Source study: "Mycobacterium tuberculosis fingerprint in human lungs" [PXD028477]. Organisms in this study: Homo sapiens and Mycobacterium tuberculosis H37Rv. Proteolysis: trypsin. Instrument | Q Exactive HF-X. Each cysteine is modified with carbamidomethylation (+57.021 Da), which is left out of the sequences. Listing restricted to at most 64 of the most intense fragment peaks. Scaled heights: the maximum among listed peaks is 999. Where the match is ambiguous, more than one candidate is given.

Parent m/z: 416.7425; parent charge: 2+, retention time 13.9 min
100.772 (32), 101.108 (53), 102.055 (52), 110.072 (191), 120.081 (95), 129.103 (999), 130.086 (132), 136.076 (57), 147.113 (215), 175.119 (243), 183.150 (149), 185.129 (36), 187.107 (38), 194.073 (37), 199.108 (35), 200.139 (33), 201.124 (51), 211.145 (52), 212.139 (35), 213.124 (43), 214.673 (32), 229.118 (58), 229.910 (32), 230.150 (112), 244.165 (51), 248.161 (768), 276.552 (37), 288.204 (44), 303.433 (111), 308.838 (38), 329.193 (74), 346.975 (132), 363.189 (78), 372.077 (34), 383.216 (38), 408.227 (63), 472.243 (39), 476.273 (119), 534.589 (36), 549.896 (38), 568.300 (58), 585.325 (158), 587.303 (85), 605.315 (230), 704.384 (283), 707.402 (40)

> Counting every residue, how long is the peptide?
Peptide length = 7 residues.

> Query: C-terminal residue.
Lysine (K).

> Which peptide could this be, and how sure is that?
KVELDTK
Match confidence: 99%
Other possibilities: nothing close

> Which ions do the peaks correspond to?
- 129.103: y1-H2O
- 248.161: y2
- 704.384: y6
- 605.315: y5
- 147.113: y1
- 585.325: b5
- 130.086: y1-NH3
- 476.273: y4
- 230.150: y2-H2O
- 587.303: y5-H2O
- 363.189: y3
- 408.227: prec-NH3++
- 229.118: internal VE
- 568.300: b5-NH3
- 101.108: a1
- 211.145: b2-NH3
- 102.055: E immonium
- 201.124: internal VE-CO

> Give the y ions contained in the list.
y1, y2, y3, y4, y5 and y6.